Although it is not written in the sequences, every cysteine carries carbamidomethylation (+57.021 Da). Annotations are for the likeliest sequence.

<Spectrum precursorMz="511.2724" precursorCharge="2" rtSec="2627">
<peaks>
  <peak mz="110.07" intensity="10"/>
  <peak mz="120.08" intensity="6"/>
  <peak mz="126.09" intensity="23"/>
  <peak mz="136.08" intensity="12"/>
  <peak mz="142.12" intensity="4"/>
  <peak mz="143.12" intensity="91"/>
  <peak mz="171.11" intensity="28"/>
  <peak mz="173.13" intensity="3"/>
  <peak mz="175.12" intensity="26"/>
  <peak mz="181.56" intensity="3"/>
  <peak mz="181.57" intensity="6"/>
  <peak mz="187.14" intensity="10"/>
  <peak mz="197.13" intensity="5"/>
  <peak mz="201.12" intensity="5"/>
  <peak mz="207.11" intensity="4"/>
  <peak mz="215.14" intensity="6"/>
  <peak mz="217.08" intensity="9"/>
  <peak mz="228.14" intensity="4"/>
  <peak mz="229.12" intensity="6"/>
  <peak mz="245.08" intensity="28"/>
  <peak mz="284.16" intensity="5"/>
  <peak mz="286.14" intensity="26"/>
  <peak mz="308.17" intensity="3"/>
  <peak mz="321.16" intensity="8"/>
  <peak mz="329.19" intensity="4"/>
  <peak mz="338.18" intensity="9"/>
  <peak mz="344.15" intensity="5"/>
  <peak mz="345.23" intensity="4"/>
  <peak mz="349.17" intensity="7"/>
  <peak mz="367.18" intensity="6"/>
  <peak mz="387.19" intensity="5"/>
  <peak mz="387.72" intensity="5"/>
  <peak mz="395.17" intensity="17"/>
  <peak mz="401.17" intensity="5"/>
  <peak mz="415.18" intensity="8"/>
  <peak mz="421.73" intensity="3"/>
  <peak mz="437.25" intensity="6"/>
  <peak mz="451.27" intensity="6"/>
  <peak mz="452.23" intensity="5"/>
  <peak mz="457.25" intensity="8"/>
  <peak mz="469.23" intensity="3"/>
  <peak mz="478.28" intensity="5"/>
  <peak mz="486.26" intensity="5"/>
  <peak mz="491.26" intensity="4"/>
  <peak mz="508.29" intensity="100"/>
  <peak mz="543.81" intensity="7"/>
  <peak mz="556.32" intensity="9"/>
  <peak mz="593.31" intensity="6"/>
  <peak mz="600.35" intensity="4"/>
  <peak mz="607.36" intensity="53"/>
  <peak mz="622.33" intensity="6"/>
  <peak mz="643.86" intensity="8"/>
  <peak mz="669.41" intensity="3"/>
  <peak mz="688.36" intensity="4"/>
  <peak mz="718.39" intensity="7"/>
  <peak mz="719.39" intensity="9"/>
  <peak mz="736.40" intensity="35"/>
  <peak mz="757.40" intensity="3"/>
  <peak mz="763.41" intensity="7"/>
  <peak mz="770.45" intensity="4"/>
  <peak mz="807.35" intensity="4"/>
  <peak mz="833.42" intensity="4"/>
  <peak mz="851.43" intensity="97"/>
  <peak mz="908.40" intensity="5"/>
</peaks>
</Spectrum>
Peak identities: 175.12 is y1 +R, 338.18 is y2 +Y, 451.27 is y3 +L, 508.29 is y4 +G, 607.36 is y5 +V, 736.40 is y6 +E, 851.43 is y7 +D, 171.11 is b2 +GL, 286.14 is b3 +D, 415.18 is b4 +E, 321.16 is y2-NH3, 491.26 is y4-NH3, 718.39 is y6-H2O, 833.42 is y7-H2O, 143.12 is a2, 387.19 is a4, 201.12 is internal LD-CO, 217.08 is internal DE-CO, 229.12 is internal LD, 245.08 is internal DE, 344.15 is internal DEV, 401.17 is internal DEVG, 136.08 is Imm-Y
Candidate: GLDEVGLYR (confident, 99%)
Modified residues: none
Chemical formula: C45H72N12O15
Error: +6.1 ppm
Cleavages seen: 7 of 8
Protein: GTPase-activating protein BEM2/IPL2 (BEM2, P39960)
Residues: 1995-2003
Protein's organism: Saccharomyces cerevisiae
Observed mass: 1020.530 Da

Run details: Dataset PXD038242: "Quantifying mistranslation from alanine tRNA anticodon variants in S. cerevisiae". Sample source (organism): Saccharomyces cerevisiae. Sample details: material: cells; medium: medium lacking leucine and uracil. Protease for the digest: trypsin. Setup: Orbitrap Eclipse, HCD.